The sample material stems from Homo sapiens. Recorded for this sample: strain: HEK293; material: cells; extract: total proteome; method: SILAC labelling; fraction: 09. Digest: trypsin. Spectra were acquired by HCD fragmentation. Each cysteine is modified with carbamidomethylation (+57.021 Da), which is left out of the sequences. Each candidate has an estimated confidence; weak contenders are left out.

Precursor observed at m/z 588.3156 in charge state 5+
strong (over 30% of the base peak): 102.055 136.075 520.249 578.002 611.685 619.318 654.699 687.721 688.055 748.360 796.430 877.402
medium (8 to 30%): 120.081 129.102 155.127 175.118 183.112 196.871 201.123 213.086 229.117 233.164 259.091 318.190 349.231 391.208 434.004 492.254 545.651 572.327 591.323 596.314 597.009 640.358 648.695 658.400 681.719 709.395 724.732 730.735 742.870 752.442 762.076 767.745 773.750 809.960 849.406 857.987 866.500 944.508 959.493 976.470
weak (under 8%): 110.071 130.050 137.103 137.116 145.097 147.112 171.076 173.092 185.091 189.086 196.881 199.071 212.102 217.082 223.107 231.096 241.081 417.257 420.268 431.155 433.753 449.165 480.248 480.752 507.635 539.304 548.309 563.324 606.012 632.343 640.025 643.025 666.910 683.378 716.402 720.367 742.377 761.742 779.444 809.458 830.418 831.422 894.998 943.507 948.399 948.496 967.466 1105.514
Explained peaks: y1+ +R = 175.118; y11++ = 666.910; y13+++ +ST = 507.635; y14+++ +N = 545.651; y15++ +P = 866.500; y15+++ = 578.002; y16+++ +T = 611.685; y17+++ +E = 654.699; y18+++ +V = 687.721; y19+++ +E = 730.735; y20+++ +E = 773.750; b3+ +RSF = 391.208; b4+ +E = 520.249; b5+ +V = 619.318; b6+ +E = 748.360; b7+ +E = 877.402; b8+ +V = 976.470; b9+ +E = 1105.514; y11-NH3++ = 658.400; y13-NH3++ = 752.442; y14-NH3++ = 809.458; y15-NH3++ = 857.987; a4+ = 492.254; a5+ = 591.323; a6+ = 720.367; a7+ = 849.406; int(ST-H2O) = 171.076; int(ST) = 189.086; int(EV-CO) = 201.123; int(PN) = 212.102; int(ET-H2O) = 213.086; int(EV) = 229.117; int(ET) = 231.096; int(EE-H2O) = 241.081; int(EE) = 259.091; immonium E = 102.055; immonium F = 120.081; y18+++ iso1 = 688.055; y14-NH3++ iso1 = 809.960
Interpretation: RSFEVEEVETPNSTPPRRVQTPLLR
Probability correct: 0.99
Next best: nothing close
Modifications: none
Chemical formula: C127H209N39O41
Explained intensity: 62%
Bond coverage: 12 of 24
Source protein: Septin-9 (SEPTIN9, Q9UHD8)
Position in protein: 29-53
Protein's organism: Homo sapiens
Residues whose order the peaks leave open: R1-F3, S13-T14, P15-L24